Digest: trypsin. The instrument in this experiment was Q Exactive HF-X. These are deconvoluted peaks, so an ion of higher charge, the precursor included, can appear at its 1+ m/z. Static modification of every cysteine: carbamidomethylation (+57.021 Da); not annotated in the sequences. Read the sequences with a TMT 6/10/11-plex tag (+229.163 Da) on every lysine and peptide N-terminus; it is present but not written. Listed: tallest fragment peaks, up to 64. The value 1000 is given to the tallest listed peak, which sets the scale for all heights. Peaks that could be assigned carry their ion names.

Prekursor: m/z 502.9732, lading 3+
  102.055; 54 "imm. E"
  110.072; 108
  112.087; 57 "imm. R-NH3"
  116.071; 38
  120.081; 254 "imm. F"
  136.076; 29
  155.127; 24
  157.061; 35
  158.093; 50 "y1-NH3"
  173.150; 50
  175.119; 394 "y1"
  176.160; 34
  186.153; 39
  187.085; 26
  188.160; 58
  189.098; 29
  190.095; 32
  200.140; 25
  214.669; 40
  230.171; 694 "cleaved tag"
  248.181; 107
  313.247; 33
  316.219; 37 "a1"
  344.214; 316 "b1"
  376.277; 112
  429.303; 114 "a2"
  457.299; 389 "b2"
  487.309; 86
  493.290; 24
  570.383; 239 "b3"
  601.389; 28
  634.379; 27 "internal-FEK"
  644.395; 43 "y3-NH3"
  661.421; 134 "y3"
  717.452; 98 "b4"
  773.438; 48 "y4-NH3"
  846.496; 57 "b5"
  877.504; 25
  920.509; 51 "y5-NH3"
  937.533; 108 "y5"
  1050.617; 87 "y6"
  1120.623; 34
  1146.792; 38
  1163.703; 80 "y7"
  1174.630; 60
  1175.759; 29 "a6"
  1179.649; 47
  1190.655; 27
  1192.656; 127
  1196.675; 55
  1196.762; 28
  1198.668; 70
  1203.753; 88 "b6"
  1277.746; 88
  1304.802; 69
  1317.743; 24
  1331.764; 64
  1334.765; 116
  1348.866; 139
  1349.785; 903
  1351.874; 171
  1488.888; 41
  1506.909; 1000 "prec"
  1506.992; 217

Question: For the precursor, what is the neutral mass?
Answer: That works out to 1505.898 Da: (m/z − 1.00728) × 3.

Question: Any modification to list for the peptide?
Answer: None to report.

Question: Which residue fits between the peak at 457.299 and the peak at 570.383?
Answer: The gap comes to 113.084. The residue that fits is leucine or isoleucine (L/I), residue mass 113.084.

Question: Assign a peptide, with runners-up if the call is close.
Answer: NLLFEKER
Posterior probability: 99%

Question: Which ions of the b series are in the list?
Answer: b1, b2, b3, b4, b5 and b6.

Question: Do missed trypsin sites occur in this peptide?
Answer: 1 (after K6).